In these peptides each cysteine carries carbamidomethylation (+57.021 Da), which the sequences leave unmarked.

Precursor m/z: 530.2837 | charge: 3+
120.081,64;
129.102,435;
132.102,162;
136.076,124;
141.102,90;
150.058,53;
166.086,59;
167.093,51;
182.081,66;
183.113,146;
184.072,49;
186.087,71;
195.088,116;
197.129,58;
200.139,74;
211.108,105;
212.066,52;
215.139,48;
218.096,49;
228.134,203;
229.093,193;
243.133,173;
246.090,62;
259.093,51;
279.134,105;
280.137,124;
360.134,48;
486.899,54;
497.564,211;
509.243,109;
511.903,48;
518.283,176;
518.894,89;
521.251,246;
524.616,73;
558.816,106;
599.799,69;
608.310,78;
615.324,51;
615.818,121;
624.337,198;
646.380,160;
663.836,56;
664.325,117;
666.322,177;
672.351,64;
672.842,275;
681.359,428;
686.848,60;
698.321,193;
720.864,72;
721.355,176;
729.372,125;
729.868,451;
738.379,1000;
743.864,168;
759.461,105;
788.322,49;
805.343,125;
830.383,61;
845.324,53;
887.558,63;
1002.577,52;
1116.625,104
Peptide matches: {"INNMNDKIKKEEL": 0.99}
Modifications: none | Molecular formula: C67H117N19O23S | Precursor error: +0.1 ppm | Share of listed intensity explained: 54% | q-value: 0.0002 | Organism: Homo sapiens | Precursor neutral mass: 1587.829 Da
What each peak is: y1 at 132.102 | a2 at 200.139 | b2-NH3 at 211.108 | internal NM-CO at 218.096 | b2 at 228.134 | internal NN at 229.093 | y2-H2O at 243.133 | internal NM at 246.090 | internal EE at 259.093 | internal NNM at 360.134 | y4 at 518.283 | y9++ at 558.816 | y10-NH3++ at 615.818 | y10++ at 624.337 | y5 at 646.380 | y11-H2O++ at 672.351 | y11-NH3++ at 672.842 | y11++ at 681.359 | b12-NH3++ at 720.864 | b12++ at 729.372 | y12-NH3++ at 729.868 | y12++ at 738.379 | y6 at 759.461 | b7 at 830.383 | y7 at 887.558 | y8 at 1002.577 | y9 at 1116.625

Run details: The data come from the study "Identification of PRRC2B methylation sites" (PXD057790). In terms of species, the sample is from Homo sapiens. Experimental condition: strain: HEK 293T; extract: chymotrypsin digest. The sample was digested using chymotrypsin. Precursors were fragmented using HCD; instrument: Q Exactive.